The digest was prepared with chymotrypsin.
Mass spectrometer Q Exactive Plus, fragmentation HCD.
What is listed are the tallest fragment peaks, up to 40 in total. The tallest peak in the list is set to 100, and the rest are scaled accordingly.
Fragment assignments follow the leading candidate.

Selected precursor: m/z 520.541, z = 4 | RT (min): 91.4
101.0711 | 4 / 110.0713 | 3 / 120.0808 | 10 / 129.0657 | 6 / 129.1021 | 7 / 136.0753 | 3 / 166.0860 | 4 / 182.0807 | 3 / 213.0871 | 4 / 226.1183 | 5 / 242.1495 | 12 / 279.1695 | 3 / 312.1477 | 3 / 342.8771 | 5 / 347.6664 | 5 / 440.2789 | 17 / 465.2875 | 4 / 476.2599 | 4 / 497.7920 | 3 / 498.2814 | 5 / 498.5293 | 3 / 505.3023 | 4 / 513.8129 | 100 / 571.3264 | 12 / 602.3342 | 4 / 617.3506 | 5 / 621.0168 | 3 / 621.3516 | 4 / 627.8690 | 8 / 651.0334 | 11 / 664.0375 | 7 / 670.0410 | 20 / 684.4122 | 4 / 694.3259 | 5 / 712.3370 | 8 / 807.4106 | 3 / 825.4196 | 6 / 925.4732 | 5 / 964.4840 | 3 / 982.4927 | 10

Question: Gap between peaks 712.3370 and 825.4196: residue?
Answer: Difference 113.0826, in line with leucine or isoleucine (L/I) (residue mass 113.0841).

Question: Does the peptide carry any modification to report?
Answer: None.

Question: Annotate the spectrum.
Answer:
y1 166.09
y4 476.26
y8^2 465.29
y9^2 513.81
y9^3 342.88
y10^2 571.33
y11^2 627.87
y12^2 684.41
y16^3 617.35
y17^3 651.03
y18^3 670.04
b2 129.07
b7 712.34
b8 825.42
y9-NH3^2 505.30
b7-H2O 694.33
b7-H2O^2 347.67
b8-H2O 807.41
a2 101.07
int PD 213.09
imm F 120.08

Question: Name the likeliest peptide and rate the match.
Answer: AGTNRPDILDPALLRPGRF (95%)

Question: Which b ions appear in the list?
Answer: b2, b7 and b8.

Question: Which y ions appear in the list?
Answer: y1, y4, y8, y9, y10, y11, y12, y16, y17 and y18.

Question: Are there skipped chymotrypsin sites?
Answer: 3, located after L9, L13 and L14.

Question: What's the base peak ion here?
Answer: m/z 513.8129 is assigned as y9^2, that is, the last 9 residues (PALLRPGRF), charge 2+.